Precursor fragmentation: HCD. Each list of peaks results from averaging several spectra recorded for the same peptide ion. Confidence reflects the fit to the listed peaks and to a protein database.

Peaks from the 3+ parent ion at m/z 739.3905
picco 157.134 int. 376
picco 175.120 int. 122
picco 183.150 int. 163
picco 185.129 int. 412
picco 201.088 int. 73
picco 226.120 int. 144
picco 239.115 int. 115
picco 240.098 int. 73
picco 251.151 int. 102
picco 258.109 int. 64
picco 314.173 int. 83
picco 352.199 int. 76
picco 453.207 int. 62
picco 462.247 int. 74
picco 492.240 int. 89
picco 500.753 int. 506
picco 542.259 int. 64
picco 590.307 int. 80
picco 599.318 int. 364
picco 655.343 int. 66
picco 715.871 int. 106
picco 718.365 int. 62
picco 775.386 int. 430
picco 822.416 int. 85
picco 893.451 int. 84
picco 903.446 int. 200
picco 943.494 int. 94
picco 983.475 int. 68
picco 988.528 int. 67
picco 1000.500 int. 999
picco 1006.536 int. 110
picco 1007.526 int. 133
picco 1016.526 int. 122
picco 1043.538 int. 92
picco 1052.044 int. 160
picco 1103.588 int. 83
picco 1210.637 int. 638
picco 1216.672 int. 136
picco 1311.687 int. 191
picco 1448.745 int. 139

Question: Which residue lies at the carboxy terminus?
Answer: Arginine (R)

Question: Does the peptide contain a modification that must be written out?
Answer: No, nothing to report.

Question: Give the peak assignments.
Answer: 157.134 -> a2 | 175.120 -> y1 | 185.129 -> b2 | 201.088 -> internal-AE | 226.120 -> internal-PQ | 239.115 -> internal-HT | 240.098 -> internal-EQ-H2O | 251.151 -> internal-IH | 258.109 -> internal-EQ | 314.173 -> b3 | 352.199 -> internal-IHT | 462.247 -> y3 | 492.240 -> y8-NH3^2+ | 500.753 -> y8^2+ | 590.307 -> y4 | 655.343 -> b6 | 715.871 -> y12-H2O^2+ | 718.365 -> y5 | 775.386 -> y6 | 903.446 -> y7 | 943.494 -> y16-NH3^2+ | 983.475 -> y8-NH3 | 988.528 -> b9-H2O | 1000.500 -> y8 | 1006.536 -> b9 | 1007.526 -> y17-H2O^2+ | 1016.526 -> y17^2+ | 1043.538 -> y18-NH3^2+ | 1052.044 -> y18^2+ | 1103.588 -> b10 | 1210.637 -> y10 | 1216.672 -> b11 | 1311.687 -> y11 | 1448.745 -> y12

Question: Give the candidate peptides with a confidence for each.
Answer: IAEQNVIHTPLPQGQQWTR
Match confidence: very high, 99%
Next best: none in contention

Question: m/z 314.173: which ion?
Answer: The identity of the m/z 314.173 peak is b3: the first 3 residues (IAE), charge 1+.

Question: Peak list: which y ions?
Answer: y1, y3, y4, y5, y6, y7, y8, y10, y11, y12, y17 and y18.